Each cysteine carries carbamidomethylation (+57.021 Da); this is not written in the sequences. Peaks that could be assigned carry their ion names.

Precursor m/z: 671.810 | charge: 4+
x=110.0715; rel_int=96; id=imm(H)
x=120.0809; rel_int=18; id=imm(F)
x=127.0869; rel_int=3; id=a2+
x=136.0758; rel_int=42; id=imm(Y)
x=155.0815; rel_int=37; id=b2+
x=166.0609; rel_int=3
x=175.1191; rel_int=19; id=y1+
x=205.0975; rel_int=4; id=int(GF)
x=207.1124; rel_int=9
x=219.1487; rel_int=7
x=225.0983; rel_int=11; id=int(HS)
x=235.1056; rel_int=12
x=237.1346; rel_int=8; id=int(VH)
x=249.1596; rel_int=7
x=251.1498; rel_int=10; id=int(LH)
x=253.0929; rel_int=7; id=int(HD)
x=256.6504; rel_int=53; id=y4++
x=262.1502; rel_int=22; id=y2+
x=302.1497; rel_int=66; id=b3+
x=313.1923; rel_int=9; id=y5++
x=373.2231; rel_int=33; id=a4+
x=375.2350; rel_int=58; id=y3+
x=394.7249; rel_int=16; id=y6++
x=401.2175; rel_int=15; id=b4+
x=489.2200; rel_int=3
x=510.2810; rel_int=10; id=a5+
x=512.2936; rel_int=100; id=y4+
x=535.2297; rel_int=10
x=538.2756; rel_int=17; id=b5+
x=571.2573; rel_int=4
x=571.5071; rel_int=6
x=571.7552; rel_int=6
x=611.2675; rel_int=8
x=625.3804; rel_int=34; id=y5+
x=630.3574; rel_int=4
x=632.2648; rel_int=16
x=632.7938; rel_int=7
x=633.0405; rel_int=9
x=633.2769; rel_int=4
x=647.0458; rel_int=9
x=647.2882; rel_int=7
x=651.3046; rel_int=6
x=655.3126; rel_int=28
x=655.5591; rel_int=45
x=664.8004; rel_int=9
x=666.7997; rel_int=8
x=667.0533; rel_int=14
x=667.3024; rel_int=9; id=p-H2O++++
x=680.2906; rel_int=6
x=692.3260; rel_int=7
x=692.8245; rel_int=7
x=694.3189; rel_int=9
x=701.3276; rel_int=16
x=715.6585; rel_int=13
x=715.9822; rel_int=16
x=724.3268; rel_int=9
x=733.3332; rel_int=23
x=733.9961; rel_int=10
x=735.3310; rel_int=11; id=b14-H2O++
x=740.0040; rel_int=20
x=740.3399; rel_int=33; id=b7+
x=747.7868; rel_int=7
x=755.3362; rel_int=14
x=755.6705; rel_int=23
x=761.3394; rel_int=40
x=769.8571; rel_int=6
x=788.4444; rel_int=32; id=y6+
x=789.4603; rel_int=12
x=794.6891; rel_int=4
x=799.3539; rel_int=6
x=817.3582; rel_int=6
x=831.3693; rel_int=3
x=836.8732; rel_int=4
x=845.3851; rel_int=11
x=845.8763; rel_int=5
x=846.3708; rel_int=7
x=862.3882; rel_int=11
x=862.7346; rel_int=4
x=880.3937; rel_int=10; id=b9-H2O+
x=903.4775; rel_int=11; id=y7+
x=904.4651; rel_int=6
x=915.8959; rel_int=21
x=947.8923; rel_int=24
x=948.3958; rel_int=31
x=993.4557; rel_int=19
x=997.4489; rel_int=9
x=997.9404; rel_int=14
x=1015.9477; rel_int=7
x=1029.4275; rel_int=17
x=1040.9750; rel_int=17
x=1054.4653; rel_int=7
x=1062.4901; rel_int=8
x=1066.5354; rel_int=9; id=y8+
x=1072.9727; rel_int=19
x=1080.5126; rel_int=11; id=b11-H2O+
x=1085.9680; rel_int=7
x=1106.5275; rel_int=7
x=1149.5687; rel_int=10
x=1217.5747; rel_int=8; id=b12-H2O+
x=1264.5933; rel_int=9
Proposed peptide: PGFVHSDGTISHHDMYDYLHLSR - confident, 99%
Formula: C119H170N34O36S
Intensity explained: 52%
Cleavages seen: 13 of 22
Protein: Platelet-activating factor acetylhydrolase IB subunit alpha1 (PAFAH1B3, Q15102)
Location: 176-198
Taxon: Homo sapiens
Precursor neutral mass: 2683.211 Da
Order taken from the database: P1-G2, S6-D7, G8-M15

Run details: Sample origin: Homo sapiens. Fragmentation used: HCD.